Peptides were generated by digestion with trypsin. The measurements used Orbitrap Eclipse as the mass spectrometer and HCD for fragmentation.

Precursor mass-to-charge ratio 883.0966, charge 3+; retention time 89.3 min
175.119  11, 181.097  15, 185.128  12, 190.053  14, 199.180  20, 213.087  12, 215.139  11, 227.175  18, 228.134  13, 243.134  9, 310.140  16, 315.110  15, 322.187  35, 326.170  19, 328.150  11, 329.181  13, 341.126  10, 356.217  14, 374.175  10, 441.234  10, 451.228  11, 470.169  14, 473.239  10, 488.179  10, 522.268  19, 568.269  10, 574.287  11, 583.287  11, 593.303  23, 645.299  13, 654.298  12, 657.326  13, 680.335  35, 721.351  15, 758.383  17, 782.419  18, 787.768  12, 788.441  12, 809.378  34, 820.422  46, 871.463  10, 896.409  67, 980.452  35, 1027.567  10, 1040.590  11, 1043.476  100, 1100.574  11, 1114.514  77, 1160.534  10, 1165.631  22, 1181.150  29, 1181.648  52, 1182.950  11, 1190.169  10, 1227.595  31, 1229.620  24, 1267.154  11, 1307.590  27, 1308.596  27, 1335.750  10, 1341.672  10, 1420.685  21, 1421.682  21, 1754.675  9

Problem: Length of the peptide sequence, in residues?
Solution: Length: 23 residues.

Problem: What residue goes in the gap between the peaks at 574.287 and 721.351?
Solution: The gap is 147.064, which matches phenylalanine (F), residue mass 147.068.

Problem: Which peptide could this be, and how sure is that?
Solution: PLDFTFVC[Carbamidomethyl]PTEIIAFSESAAEFR
Certainty: firm
Other possibilities: none

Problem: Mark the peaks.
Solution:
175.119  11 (y1), 181.097  15 (unknown), 185.128  12 (internal-IA), 190.053  14 (unknown), 199.180  20 (internal-II-CO), 213.087  12 (unknown), 215.139  11 (internal-EI-CO), 227.175  18 (internal-II), 228.134  13 (unknown), 243.134  9 (internal-EI), 310.140  16 (internal-PTE-H2O), 315.110  15 (unknown), 322.187  35 (y2), 326.170  19 (b3), 328.150  11 (internal-PTE), 329.181  13 (unknown), 341.126  10 (unknown), 356.217  14 (internal-EII), 374.175  10 (unknown), 441.234  10 (internal-PTEI), 451.228  11 (y3), 470.169  14 (unknown), 473.239  10 (b4), 488.179  10 (internal-C[Carbamidomethyl]PTE), 522.268  19 (y4), 568.269  10 (unknown), 574.287  11 (b5), 583.287  11 (unknown), 593.303  23 (y5), 645.299  13 (unknown), 654.298  12 (unknown), 657.326  13 (unknown), 680.335  35 (y6), 721.351  15 (b6), 758.383  17 (unknown), 782.419  18 (unknown), 787.768  12 (unknown), 788.441  12 (unknown), 809.378  34 (y7), 820.422  46 (b7), 871.463  10 (unknown), 896.409  67 (y8), 980.452  35 (b8), 1027.567  10 (unknown), 1040.590  11 (unknown), 1043.476  100 (y9), 1100.574  11 (unknown), 1114.514  77 (y10), 1160.534  10 (b10-H2O), 1165.631  22 (unknown), 1181.150  29 (unknown), 1181.648  52 (unknown), 1182.950  11 (unknown), 1190.169  10 (unknown), 1227.595  31 (y11), 1229.620  24 (unknown), 1267.154  11 (unknown), 1307.590  27 (b11), 1308.596  27 (b11 13C), 1335.750  10 (unknown), 1341.672  10 (unknown), 1420.685  21 (b12), 1421.682  21 (b12 13C), 1754.675  9 (unknown)

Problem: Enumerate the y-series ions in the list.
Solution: y1, y2, y3, y4, y5, y6, y7, y8, y9, y10 and y11.

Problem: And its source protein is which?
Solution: Peroxiredoxin 2 (Prx2, Q9V3P0), residues 40 to 62 (not unique: other genes encoding it, 1).